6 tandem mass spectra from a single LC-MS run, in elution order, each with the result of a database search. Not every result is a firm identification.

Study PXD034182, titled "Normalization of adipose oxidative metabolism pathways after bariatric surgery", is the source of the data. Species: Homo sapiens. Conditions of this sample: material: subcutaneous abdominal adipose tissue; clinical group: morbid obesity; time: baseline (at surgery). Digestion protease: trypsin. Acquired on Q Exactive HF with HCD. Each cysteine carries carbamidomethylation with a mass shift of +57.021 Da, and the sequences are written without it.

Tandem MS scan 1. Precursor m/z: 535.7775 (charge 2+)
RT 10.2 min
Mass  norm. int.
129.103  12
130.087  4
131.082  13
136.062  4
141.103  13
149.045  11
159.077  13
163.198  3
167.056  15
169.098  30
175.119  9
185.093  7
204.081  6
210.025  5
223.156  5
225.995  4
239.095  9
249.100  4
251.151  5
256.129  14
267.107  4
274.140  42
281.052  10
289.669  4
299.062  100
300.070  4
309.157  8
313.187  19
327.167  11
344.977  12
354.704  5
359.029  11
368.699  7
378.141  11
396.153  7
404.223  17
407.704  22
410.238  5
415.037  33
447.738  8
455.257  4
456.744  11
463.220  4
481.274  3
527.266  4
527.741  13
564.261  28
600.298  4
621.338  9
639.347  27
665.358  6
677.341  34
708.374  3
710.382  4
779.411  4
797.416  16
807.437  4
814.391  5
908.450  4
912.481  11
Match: ASPSKPASAPAS (99%)
Modified residues: none; Precursor error: +0.1 ppm; Share of listed intensity explained: 30%
Assigned peaks: 131.082 is a2, 159.077 is b2, 256.129 is b3, 274.140 is y3, 313.187 is internal PSK, 327.167 is y4-H2O, 410.238 is internal PSKP, 447.738 is b10^2, 456.744 is y10^2, 481.274 is internal PSKPA, 527.266 is parent-NH3^2, 600.298 is y7, 621.338 is b7-H2O, 639.347 is b7, 708.374 is b8-H2O, 710.382 is y8-H2O, 779.411 is b9-H2O, 797.416 is b9, 912.481 is y10

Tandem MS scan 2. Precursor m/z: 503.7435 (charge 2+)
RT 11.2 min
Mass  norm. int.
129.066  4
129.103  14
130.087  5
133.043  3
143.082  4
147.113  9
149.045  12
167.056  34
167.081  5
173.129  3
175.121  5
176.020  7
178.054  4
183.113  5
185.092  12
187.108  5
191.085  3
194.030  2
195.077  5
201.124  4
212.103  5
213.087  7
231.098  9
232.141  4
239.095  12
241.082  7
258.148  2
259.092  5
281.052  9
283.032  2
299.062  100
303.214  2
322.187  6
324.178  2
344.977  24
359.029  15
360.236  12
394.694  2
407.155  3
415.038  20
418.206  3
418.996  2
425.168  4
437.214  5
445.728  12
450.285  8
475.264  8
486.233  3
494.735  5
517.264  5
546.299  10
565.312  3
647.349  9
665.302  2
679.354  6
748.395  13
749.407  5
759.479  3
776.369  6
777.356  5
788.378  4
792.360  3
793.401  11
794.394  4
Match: EETTADGRK (99%)
Modified residues: none; Precursor error: -0.3 ppm; Share of listed intensity explained: 21%
Assigned peaks: 129.103 is y1-H2O, 130.087 is y1-NH3, 147.113 is y1, 231.098 is a2, 241.082 is b2-H2O, 259.092 is b2, 303.214 is y2, 324.178 is y6^2, 360.236 is y3, 475.264 is y4, 494.735 is parent-H2O^2, 546.299 is y5, 647.349 is y6, 748.395 is y7

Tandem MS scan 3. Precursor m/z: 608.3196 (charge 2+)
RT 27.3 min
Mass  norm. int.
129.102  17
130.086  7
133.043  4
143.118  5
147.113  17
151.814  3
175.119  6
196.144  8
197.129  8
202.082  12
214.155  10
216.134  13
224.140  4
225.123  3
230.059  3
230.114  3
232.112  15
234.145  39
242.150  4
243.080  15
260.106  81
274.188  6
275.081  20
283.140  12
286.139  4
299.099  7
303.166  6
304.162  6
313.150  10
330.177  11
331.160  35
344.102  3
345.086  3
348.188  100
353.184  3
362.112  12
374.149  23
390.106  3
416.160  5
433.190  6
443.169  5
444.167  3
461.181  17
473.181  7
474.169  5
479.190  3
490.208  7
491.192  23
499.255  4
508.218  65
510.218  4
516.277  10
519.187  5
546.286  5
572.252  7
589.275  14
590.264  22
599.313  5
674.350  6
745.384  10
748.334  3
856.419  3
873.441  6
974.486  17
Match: QLTQAQLEER (90%)
Modified residues: none; Precursor error: -0.7 ppm; Share of listed intensity explained: 11%
Assigned peaks: 175.119 is y1, 214.155 is a2, 224.140 is b2-H2O, 225.123 is b2-NH3, 242.150 is b2, 304.162 is y2, 546.286 is y4, 599.313 is parent-H2O^2, 674.350 is y5, 745.384 is y6, 856.419 is y7-NH3, 873.441 is y7, 974.486 is y8

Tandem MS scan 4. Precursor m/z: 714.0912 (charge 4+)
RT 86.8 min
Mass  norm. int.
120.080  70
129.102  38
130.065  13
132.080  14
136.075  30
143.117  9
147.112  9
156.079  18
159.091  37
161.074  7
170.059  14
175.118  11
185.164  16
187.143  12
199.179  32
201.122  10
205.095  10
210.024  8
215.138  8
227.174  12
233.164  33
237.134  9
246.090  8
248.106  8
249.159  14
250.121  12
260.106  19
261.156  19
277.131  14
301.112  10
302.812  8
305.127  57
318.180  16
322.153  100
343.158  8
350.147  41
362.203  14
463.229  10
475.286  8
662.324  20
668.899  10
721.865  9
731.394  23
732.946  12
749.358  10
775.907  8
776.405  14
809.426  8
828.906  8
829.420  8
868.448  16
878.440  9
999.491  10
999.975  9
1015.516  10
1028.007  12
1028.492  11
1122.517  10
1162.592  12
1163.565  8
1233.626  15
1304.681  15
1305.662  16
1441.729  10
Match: no confident match

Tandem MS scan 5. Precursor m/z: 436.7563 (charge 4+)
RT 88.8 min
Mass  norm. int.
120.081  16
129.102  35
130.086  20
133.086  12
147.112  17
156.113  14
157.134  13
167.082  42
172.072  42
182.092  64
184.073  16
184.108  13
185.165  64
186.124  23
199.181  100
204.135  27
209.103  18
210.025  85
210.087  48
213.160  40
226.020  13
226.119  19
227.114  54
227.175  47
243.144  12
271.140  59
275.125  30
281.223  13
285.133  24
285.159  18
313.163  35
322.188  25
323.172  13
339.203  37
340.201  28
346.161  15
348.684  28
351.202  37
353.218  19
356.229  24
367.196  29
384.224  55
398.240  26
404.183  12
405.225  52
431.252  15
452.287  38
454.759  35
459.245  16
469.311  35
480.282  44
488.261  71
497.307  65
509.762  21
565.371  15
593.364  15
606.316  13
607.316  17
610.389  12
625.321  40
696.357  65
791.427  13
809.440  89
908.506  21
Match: LLGNVM[+15.9949]VIILATHFGK as its M+2 isotope (85%)
Modified residues: oxidation on M6; Share of listed intensity explained: 33%
Assigned peaks: 120.081 is F immonium, 129.102 is y1-H2O, 130.086 is y1-NH3, 147.112 is y1, 186.124 is y2-H2O, 199.181 is a2, 204.135 is y2, 227.175 is b2, 271.140 is internal GNV, 351.202 is y3, 384.224 is internal LGNV, 398.240 is b4, 469.311 is a5, 480.282 is b5-NH3, 488.261 is y4, 497.307 is b5

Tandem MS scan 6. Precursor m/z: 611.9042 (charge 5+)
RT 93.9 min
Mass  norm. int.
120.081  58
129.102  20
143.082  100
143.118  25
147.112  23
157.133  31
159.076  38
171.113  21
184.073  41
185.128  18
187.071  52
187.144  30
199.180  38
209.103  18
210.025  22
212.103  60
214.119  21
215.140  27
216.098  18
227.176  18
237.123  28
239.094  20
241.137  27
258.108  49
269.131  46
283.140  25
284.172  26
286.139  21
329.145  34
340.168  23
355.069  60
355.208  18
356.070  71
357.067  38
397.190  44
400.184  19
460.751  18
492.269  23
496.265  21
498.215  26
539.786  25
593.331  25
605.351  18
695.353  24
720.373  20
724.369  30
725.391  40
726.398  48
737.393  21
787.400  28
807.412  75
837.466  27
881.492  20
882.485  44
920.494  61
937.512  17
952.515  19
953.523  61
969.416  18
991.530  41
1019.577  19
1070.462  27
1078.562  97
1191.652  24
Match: [+43.0058]-VADALTNAVAHVDDM[+15.9949]PNALSALSDLHAHK (65%); alternatively [+43.0058]-VADALTNAVAH[+15.9949]VDDMPNALSALSDLHAHK (15%)
Same sequence; the site is what is uncertain.
Assigned peaks, assuming the first: 129.102 is y1-H2O, 143.082 is b1, 147.112 is y1, 214.119 is b2, 258.108 is internal ADA, 283.140 is internal PNA, 284.172 is y2, 329.145 is b3, 355.208 is y3, 400.184 is b4, 460.751 is y8^2, 492.269 is y4, 496.265 is y9^2, 539.786 is y10^2, 605.351 is y5, 720.373 is y6, 737.393 is y14^2, 807.412 is y7, 920.494 is y8, 991.530 is y9, 1078.562 is y10, 1191.652 is y11